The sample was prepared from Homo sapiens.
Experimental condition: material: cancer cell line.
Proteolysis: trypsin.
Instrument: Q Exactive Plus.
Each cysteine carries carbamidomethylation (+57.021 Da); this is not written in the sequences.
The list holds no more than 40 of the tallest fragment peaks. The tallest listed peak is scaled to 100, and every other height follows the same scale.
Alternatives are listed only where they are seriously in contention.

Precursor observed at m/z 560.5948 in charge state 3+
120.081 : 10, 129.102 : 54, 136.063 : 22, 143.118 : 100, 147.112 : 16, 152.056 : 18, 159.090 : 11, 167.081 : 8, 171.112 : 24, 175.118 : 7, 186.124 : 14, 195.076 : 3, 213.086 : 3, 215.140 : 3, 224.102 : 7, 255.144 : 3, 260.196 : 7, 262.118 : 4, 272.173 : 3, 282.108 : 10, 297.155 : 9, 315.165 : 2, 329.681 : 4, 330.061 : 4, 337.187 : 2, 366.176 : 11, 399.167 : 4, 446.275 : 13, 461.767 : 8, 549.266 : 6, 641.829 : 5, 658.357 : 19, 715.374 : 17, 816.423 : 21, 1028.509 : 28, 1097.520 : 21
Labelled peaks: 147.11 -> y1 +K; 260.20 -> y2 +L; 446.28 -> y3 +W; 658.36 -> y5 +PD; 329.68 -> y5^2+; 715.37 -> y6 +G; 816.42 -> y7 +T; 1028.51 -> y9 +PD; 171.11 -> b2 +GL; 129.10 -> y1-18; 1097.52 -> y10-98; 549.27 -> y10-98^2+; 641.83 -> y12-98^2+; 143.12 -> a2; 186.12 -> internal GK; 213.09 -> internal PD; 297.16 -> internal EGK-18; 315.17 -> internal EGK; 399.17 -> internal PDW; 159.09 -> W immonium
Matches: {"GLEGKS(ph)PDTGPDWLK": 0.99}
Modifications: phosphorylation on S6
Elemental formula: C71H111N18O27P
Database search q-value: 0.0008
From protein: Histone-lysine N-methyltransferase 2D (KMT2D, O14686)
Residues: 4844-4858
Order not shown by the fragments: G1-L2, E3-S6, P7-D8, P11-D12